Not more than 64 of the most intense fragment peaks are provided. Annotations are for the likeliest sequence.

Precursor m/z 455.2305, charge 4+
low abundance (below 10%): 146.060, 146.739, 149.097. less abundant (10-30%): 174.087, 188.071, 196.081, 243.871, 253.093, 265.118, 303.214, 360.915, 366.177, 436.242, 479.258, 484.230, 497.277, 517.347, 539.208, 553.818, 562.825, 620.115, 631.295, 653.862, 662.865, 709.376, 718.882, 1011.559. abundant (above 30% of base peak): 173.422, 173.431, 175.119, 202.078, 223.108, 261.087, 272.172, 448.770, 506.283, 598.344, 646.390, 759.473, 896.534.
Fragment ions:
174.087: a(2)
175.119: y(1)
253.093: int. DH
303.214: y(2)
366.177: int. LDH
448.770: y(7) 2+
479.258: int. LDHL
497.277: y(8)-H2O 2+
506.283: y(8) 2+
517.347: y(4)
553.818: y(9)-H2O 2+
562.825: y(9) 2+
598.344: y(10) 2+
646.390: y(5)
653.862: y(11)-H2O 2+
662.865: y(11) 2+
759.473: y(6)
896.534: y(7)
1011.559: y(8)
Candidate: NSYEEALDHLETLKR (0.60); else NSYEEAIDHLETLKR (0.40)
I/L variants: identical fragment masses.
Precursor neutral mass: 1816.893 Da

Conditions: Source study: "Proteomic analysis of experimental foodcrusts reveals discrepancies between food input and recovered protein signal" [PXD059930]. Protease for the digest: trypsin. Which instrument and fragmentation? Orbitrap Fusion and HCD.